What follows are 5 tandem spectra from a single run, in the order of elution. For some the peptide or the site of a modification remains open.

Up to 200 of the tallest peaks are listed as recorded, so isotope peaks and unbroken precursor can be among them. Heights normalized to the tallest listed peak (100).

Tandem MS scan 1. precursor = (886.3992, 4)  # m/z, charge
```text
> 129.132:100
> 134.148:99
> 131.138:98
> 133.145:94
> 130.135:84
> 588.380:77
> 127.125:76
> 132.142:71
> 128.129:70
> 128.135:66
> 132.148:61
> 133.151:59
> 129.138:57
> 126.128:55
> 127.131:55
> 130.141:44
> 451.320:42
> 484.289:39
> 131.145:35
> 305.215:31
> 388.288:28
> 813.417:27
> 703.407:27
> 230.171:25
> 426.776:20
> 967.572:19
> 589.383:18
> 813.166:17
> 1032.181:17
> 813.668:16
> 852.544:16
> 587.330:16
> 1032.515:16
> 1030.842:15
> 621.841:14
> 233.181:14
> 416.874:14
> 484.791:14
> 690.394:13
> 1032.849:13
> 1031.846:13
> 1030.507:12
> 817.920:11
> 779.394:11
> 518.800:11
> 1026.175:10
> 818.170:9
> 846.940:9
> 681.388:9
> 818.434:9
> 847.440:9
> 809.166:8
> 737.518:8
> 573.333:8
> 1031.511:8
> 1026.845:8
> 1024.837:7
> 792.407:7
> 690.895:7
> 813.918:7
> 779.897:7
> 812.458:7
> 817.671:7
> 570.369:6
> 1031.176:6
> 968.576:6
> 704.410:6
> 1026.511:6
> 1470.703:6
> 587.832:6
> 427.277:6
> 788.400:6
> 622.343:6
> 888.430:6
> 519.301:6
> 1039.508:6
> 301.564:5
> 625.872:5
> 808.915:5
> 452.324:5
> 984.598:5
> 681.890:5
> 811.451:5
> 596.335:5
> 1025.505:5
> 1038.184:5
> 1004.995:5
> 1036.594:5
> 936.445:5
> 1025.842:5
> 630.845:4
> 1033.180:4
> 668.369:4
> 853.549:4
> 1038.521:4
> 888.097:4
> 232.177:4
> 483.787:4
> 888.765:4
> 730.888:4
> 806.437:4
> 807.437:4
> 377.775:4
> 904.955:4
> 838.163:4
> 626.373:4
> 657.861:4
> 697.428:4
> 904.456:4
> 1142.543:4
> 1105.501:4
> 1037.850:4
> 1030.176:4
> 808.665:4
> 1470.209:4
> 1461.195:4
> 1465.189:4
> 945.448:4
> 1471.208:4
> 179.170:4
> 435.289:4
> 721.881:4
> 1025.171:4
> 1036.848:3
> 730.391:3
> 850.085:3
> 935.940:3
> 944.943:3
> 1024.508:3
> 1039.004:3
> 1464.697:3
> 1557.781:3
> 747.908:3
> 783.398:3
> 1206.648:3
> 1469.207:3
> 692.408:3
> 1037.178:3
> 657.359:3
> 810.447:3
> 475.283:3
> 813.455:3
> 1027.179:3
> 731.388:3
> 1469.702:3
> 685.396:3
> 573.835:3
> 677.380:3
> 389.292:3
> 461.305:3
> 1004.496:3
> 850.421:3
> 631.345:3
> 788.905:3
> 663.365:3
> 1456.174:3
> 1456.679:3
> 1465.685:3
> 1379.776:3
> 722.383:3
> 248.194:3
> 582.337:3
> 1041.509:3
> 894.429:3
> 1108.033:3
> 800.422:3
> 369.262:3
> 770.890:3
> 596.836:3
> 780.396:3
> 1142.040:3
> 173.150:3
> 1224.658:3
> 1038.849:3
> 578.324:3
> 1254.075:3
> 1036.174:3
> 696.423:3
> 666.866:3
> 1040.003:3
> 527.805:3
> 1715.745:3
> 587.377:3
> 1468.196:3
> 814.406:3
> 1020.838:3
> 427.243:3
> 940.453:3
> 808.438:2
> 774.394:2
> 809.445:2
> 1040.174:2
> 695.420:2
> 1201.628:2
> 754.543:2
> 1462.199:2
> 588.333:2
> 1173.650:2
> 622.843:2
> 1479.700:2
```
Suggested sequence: none found

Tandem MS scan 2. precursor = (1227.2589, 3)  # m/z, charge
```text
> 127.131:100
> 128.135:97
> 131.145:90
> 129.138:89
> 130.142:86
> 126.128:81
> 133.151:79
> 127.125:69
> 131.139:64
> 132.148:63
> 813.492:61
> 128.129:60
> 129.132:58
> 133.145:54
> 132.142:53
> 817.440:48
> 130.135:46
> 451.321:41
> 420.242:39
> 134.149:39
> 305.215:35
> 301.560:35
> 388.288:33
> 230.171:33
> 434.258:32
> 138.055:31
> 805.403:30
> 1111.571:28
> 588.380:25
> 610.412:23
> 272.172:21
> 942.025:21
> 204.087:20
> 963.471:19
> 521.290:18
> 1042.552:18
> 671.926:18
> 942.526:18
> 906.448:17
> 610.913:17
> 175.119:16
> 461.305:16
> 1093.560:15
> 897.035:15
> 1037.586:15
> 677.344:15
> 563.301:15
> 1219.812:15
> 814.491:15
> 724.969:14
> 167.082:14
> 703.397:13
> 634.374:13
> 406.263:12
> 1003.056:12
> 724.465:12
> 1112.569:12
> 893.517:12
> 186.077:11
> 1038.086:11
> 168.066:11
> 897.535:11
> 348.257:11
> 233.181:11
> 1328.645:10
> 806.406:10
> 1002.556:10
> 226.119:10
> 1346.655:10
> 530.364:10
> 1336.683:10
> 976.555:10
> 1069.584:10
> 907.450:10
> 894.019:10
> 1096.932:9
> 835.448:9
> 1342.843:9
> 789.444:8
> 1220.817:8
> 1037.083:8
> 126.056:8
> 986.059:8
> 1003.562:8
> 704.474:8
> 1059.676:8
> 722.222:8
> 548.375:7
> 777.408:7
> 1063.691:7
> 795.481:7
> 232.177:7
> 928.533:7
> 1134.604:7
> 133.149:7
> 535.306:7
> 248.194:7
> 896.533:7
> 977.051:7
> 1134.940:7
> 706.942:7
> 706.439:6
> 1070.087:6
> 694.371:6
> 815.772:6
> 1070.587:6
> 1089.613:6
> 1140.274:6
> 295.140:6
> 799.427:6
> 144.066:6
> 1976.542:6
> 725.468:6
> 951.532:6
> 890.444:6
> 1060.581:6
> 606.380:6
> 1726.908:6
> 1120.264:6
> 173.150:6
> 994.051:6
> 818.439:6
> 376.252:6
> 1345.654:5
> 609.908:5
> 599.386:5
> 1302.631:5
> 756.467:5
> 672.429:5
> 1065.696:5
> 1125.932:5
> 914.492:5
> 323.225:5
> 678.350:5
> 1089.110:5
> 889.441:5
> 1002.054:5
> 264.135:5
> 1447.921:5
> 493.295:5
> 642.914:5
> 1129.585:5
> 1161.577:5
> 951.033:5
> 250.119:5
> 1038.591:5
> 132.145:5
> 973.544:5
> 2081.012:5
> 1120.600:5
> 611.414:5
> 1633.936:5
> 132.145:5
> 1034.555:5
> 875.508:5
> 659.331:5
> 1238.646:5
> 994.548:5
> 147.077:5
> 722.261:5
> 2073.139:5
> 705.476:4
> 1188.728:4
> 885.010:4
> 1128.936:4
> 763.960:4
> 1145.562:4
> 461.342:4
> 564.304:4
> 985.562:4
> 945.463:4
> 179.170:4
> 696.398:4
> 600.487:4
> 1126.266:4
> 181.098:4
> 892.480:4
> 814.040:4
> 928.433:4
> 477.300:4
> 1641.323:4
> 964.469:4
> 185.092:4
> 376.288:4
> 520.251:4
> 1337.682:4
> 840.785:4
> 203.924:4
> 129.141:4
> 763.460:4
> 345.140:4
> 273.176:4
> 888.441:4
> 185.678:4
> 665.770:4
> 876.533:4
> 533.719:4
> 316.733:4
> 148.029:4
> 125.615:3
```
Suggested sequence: [TMTpro]-EENQTGPTTT[Phospho]PS[Phospho]DTQDLDM[Oxidation]K[TMTpro]K[TMTpro]PR isolated at M+2, weak / [TMTpro]-EENQTGPT[Phospho]TTPS[Phospho]DTQDLDM[Oxidation]K[TMTpro]K[TMTpro]PR isolated at M+2, very weak / [TMTpro]-EENQTGPTT[Phospho]TPS[Phospho]DTQDLDM[Oxidation]K[TMTpro]K[TMTpro]PR isolated at M+2, very weak
These differ only in where the modification sits.
Labelled peaks for the leading candidate:
126.128,reporter
127.125,reporter
127.131,reporter
128.129,reporter
128.135,reporter
129.132,reporter
129.138,reporter
129.141,reporter
130.135,reporter
130.142,reporter
131.139,reporter
131.145,reporter
132.142,reporter
132.145,reporter
132.145,reporter
132.148,reporter
133.145,reporter
133.149,reporter
133.151,reporter
134.149,reporter
175.119,y1
272.172,y2
273.176,y2 M+1
305.215,tag ion
406.263,a1
434.258,b1
535.306,a2
563.301,b2
564.304,b2 M+1
659.331,b3-H2O
677.344,b3
678.350,b3 M+1
704.474,y3
705.476,y3 M+1
724.465,y7-CH4SO²⁺
724.969,y7-CH4SO²⁺ M+1
725.468,y7-CH4SO²⁺ M+2
756.467,y7²⁺
777.408,a4
805.403,b4
806.406,b4 M+1
888.441,b5-H2O
889.441,b5-H2O M+1
890.444,b5-H2O M+2
896.533,y10-CH4SO²⁺
897.035,y10-CH4SO²⁺ M+1
897.535,y10-CH4SO²⁺ M+2
906.448,b5
907.450,b5 M+1
928.533,y10²⁺
945.463,b6-H2O
963.471,b6
964.469,b6 M+1
1161.577,b8
1219.812,y5-CH4SO
1220.817,y5-CH4SO M+1
1345.654,b10-H3PO4
1346.655,b10-H3PO4 M+1
1447.921,y7-CH4SO

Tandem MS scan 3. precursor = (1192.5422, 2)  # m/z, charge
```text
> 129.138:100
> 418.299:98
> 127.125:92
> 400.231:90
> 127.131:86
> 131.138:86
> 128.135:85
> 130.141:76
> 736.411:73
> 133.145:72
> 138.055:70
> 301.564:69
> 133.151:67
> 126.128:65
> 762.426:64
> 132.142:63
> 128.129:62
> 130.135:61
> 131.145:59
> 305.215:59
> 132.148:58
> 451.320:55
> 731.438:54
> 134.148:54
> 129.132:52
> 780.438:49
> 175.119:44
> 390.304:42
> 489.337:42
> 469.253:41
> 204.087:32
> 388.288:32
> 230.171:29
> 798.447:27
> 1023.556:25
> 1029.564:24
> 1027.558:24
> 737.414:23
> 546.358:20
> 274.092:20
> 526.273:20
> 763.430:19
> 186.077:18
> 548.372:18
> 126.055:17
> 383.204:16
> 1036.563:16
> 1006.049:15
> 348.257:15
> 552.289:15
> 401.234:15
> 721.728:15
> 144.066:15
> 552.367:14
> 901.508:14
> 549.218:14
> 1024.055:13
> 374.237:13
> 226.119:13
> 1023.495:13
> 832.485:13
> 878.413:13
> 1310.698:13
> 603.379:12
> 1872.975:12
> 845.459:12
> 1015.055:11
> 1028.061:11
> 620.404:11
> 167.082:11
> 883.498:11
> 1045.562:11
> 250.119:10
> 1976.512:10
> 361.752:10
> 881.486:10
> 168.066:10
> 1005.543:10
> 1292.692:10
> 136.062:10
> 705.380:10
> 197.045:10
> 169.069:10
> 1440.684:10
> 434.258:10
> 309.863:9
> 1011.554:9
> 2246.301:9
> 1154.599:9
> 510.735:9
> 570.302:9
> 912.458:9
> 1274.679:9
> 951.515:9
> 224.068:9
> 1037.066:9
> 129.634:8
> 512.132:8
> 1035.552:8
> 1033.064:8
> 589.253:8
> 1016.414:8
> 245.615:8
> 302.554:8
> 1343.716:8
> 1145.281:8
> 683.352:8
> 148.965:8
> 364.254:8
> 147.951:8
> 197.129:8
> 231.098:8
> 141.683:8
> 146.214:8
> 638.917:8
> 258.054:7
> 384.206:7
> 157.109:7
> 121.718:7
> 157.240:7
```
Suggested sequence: [TMTpro]-LAGGQTS[Phospho]QPT[Phospho]TPLTS[Phospho]PQR, moderate / [TMTpro]-LAGGQTS[Phospho]QPTT[Phospho]PLTS[Phospho]PQR, very weak
These differ only in where the modification sits.
Labelled peaks for the leading candidate:
126.128,reporter
127.125,reporter
127.131,reporter
128.129,reporter
128.135,reporter
129.132,reporter
129.138,reporter
130.135,reporter
130.141,reporter
131.138,reporter
131.145,reporter
132.142,reporter
132.148,reporter
133.145,reporter
133.151,reporter
134.148,reporter
157.109,y1-H2O
175.119,y1
305.215,tag ion
383.204,y3-NH3
384.206,y3-NH3 M+1
390.304,a1
400.231,y3
401.234,y3 M+1
418.299,b1
469.253,y4-H3PO4
489.337,b2
546.358,b3
549.218,y4-H2O
570.302,y5-H3PO4
603.379,b4
731.438,b5
780.438,y7-H3PO4
832.485,b6
878.413,y7
881.486,y8-H3PO4
901.508,b7-H3PO4
1029.564,b8-H3PO4

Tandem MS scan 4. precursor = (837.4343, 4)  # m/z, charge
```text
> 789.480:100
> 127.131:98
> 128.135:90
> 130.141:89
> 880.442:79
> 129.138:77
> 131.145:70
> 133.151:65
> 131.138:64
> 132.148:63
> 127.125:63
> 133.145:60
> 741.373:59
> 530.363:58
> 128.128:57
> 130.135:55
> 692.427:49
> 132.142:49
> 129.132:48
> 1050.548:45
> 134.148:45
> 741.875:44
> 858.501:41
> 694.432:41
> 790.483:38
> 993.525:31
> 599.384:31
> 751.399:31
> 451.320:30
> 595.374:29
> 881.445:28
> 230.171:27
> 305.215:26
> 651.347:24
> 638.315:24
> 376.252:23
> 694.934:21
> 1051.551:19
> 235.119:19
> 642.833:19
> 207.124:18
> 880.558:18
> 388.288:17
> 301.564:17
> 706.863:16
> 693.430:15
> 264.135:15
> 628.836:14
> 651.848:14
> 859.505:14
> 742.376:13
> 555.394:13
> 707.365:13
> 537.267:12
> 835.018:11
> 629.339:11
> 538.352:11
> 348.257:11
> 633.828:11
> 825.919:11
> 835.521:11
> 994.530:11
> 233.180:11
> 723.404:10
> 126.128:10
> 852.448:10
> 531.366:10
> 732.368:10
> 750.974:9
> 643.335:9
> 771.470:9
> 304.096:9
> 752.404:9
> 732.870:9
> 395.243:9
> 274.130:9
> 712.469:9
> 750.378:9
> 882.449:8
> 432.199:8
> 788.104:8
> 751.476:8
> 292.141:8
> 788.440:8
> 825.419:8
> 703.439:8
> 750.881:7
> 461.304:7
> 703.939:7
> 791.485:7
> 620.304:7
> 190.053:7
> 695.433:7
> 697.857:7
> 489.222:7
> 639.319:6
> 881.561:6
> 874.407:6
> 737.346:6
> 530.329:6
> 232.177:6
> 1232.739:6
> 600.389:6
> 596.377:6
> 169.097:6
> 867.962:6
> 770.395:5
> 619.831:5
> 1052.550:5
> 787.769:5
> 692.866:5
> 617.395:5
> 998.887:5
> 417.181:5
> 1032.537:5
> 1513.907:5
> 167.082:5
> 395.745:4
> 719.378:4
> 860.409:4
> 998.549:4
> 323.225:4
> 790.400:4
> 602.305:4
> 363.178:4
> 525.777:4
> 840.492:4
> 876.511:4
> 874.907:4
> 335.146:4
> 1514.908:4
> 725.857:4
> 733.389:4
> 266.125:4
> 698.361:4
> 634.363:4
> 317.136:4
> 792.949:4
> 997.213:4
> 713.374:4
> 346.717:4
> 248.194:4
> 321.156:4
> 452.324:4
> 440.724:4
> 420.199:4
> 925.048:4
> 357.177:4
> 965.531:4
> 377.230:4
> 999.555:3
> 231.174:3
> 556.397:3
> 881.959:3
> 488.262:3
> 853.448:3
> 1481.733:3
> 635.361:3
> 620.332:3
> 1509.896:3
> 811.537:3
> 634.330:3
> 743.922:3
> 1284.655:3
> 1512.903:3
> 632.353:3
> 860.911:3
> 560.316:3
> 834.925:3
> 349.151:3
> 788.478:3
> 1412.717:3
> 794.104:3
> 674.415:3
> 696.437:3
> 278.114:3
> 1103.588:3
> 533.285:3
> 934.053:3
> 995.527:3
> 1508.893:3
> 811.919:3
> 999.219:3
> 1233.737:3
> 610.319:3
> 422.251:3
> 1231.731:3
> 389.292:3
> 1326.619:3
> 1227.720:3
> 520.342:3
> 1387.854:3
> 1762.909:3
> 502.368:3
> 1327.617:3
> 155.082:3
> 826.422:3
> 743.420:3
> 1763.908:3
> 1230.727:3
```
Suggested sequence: [+304.2071]-AC[+58.0055]TLELGPHQS[+79.9663]PALPK[+304.2071]S[+79.9663]PPGSK[+304.2071] isolated at M+1, strong
Labelled peaks:
126.128,reporter
127.125,reporter
127.131,reporter
128.128,reporter
128.135,reporter
129.132,reporter
129.138,reporter
130.135,reporter
130.141,reporter
131.138,reporter
131.145,reporter
132.142,reporter
132.148,reporter
133.145,reporter
133.151,reporter
134.148,reporter
155.082,GP internal
169.097,PA internal
207.124,PH-CO internal
235.119,PH internal
266.125,HQ internal
292.141,GPH internal
305.215,tag ion
346.717,y4²⁺
348.257,a1
363.178,PHQ internal
376.252,b1
395.243,y5²⁺
395.745,y5²⁺ M+1
420.199,GPHQ internal
451.320,y1
452.324,y1 M+1
502.368,PK[+304.2071]-CO internal
520.342,y2-H2O
530.363,PK[+304.2071] internal
531.366,PK[+304.2071] internal M+1
537.267,b2
538.352,y2
595.374,y3
596.377,y3 M+1
610.319,a3
620.304,b3-H2O
633.828,b9-H2O²⁺
634.330,b9-H2O²⁺ M+1
638.315,b3
639.319,b3 M+1
642.833,b9²⁺
643.335,b9²⁺ M+1
674.415,y4-H2O
692.427,y4
693.430,y4 M+1
694.432,y8-H3PO4²⁺
694.934,y8-H3PO4²⁺ M+1
695.433,y8-H3PO4²⁺ M+2
697.857,b10-H2O²⁺
698.361,b10-H2O²⁺ M+1
706.863,b10²⁺
707.365,b10²⁺ M+1
723.404,a4
733.389,b4-H2O
741.373,b11-H3PO4²⁺
741.875,b11-H3PO4²⁺ M+1
742.376,b11-H3PO4²⁺ M+2
743.420,y8²⁺
743.922,y8²⁺ M+1
750.974,y9-H3PO4²⁺
751.399,b4
751.476,y9-H3PO4²⁺ M+1
752.404,b4 M+1
771.470,y5-H2O
789.480,y5
790.483,y5 M+1
791.485,y5 M+2
811.537,PALPK[+304.2071] internal
825.419,b13-H3PO4²⁺
825.919,b13-H3PO4²⁺ M+1
826.422,b13-H3PO4²⁺ M+2
835.018,y11-H3PO4²⁺
835.521,y11-H3PO4²⁺ M+1
852.448,a5
853.448,a5 M+1
858.501,y6-H3PO4
859.505,y6-H3PO4 M+1
874.407,b13²⁺
874.907,b13²⁺ M+1
880.442,b5
881.445,b5 M+1
881.959,b14-H3PO4²⁺
882.449,b5 M+2
965.531,a6
993.525,b6
994.530,b6 M+1
995.527,b6 M+2
1032.537,b7-H2O
1050.548,b7
1051.551,b7 M+1
1052.550,b7 M+2
1284.655,b9
1387.854,y8-H3PO4
1412.717,b10
1481.733,b11-H3PO4
1762.909,b14-H3PO4
1763.908,b14-H3PO4 M+1

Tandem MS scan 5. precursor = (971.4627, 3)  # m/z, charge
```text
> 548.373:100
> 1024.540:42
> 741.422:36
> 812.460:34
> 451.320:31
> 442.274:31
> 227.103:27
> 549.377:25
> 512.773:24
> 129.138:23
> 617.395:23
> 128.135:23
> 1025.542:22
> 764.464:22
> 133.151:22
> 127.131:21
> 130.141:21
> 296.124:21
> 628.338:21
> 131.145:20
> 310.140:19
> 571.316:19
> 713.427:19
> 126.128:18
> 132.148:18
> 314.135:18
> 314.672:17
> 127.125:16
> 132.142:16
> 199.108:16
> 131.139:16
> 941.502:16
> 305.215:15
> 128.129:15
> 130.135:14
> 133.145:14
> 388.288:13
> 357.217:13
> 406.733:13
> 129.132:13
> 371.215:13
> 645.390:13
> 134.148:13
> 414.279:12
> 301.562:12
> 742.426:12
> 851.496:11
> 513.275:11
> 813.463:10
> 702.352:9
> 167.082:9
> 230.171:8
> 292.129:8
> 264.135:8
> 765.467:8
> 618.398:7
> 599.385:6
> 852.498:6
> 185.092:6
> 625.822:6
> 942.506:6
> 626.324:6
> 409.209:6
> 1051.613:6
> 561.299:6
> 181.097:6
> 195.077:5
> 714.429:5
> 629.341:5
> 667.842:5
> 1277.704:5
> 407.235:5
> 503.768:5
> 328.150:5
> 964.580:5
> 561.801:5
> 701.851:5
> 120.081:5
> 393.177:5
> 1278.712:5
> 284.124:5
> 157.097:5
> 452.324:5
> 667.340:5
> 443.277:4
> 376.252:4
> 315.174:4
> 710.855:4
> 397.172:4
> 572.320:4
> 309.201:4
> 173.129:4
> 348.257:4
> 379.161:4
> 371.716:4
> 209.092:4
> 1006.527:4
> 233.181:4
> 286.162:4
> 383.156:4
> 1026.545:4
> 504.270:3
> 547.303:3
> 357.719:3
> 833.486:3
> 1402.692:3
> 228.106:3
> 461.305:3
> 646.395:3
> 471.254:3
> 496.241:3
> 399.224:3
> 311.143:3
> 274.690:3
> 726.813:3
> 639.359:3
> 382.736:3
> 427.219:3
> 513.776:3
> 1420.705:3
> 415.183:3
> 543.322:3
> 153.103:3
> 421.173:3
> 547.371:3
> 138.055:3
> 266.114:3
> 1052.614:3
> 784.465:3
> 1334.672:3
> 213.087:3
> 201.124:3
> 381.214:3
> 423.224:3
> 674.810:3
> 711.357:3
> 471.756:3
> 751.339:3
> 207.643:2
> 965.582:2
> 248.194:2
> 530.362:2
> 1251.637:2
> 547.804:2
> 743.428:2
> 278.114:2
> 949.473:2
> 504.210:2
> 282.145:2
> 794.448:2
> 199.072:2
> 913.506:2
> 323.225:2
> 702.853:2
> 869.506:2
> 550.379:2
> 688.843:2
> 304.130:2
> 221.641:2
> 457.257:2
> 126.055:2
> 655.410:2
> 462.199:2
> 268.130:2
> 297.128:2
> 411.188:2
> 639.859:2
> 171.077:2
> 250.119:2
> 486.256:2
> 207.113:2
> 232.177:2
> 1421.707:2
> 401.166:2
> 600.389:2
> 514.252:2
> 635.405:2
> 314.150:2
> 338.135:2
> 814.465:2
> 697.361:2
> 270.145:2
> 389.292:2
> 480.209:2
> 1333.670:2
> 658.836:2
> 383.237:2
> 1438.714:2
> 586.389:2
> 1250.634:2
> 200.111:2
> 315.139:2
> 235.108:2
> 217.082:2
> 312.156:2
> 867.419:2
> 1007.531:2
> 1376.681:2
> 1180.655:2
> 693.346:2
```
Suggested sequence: [TMTpro]-HEGLAET[Phospho]PETSPESLSFS[Phospho]PK[TMTpro] isolated at M+1, very strong
Explained intensity: 80%; Bonds covered: 10 of 19; Order taken from the database: T7-E9, T10-L15, S16-S18
Labelled peaks:
120.081,immonium F
126.128,reporter
127.125,reporter
127.131,reporter
128.129,reporter
128.135,reporter
129.132,reporter
129.138,reporter
130.135,reporter
130.141,reporter
131.139,reporter
131.145,reporter
132.142,reporter
132.148,reporter
133.145,reporter
133.151,reporter
134.148,reporter
157.097,SP-CO internal
167.082,SP-H2O internal
173.129,SL-CO internal
185.092,SP internal
199.072,ES-H2O internal
199.108,PE-CO internal
200.111,PE-CO internal M+1
201.124,SL internal
207.113,SF-CO internal
209.092,PE-H2O internal
217.082,ES internal
221.641,b1²⁺
227.103,PE internal
228.106,PE internal M+1
235.108,SF internal
274.690,y2²⁺
286.162,b2²⁺
296.124,SPE-H2O internal
297.128,SPE-H2O internal M+1
305.215,tag ion
309.201,y3-H3PO4²⁺
310.140,PET-H2O internal
311.143,PET-H2O internal M+1
314.135,SPE internal
314.672,b3²⁺
315.139,SPE internal M+1
315.174,b3²⁺ M+1
328.150,PET internal
371.215,b4²⁺
371.716,b4²⁺ M+1
382.736,y4-H3PO4²⁺
383.237,y4-H3PO4²⁺ M+1
401.166,SPES internal
406.733,b5²⁺
407.235,b5²⁺ M+1
414.279,a1
415.183,PETS internal
427.219,PESL internal
442.274,b1
443.277,b1 M+1
451.320,y1
452.324,y1 M+1
471.254,b6²⁺
471.756,b6²⁺ M+1
512.773,b7-H3PO4²⁺
513.275,b7-H3PO4²⁺ M+1
513.776,b7-H3PO4²⁺ M+2
514.252,PESLS internal
530.362,y2-H2O
543.322,a2
548.373,y2
549.377,y2 M+1
550.379,y2 M+2
561.299,b8-H3PO4²⁺
561.801,b8-H3PO4²⁺ M+1
571.316,b2
572.320,b2 M+1
617.395,y3-H3PO4
618.398,y3-H3PO4 M+1
625.822,b9-H3PO4²⁺
626.324,b9-H3PO4²⁺ M+1
628.338,b3
629.341,b3 M+1
639.359,y9-H3PO4²⁺
639.859,y9-H3PO4²⁺ M+1
674.810,b9²⁺
697.361,y3-H2O
713.427,a4
714.429,a4 M+1
741.422,b4
742.426,b4 M+1
743.428,b4 M+2
764.464,y4-H3PO4
765.467,y4-H3PO4 M+1
784.465,a5
794.448,b5-H2O
812.460,b5
813.463,b5 M+1
814.465,b5 M+2
851.496,y5-H3PO4
852.498,y5-H3PO4 M+1
913.506,a6
941.502,b6
942.506,b6 M+1
949.473,y5
964.580,y6-H3PO4
965.582,y6-H3PO4 M+1
1024.540,b7-H3PO4
1025.542,b7-H3PO4 M+1
1026.545,b7-H3PO4 M+2
1051.613,y7-H3PO4
1052.614,y7-H3PO4 M+1
1180.655,y8-H3PO4
1250.634,b9-H3PO4
1251.637,b9-H3PO4 M+1
1277.704,y9-H3PO4
1278.712,y9-H3PO4 M+1
1438.714,b11-H3PO4

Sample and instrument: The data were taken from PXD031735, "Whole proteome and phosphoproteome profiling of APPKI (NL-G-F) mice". In terms of species, the sample is from Mus musculus. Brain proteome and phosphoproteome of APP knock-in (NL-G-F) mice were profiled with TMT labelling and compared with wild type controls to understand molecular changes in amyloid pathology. Sample conditions: material: brain. Proteolysis: trypsin. Precursors were fragmented using HCD; instrument: Q Exactive HF.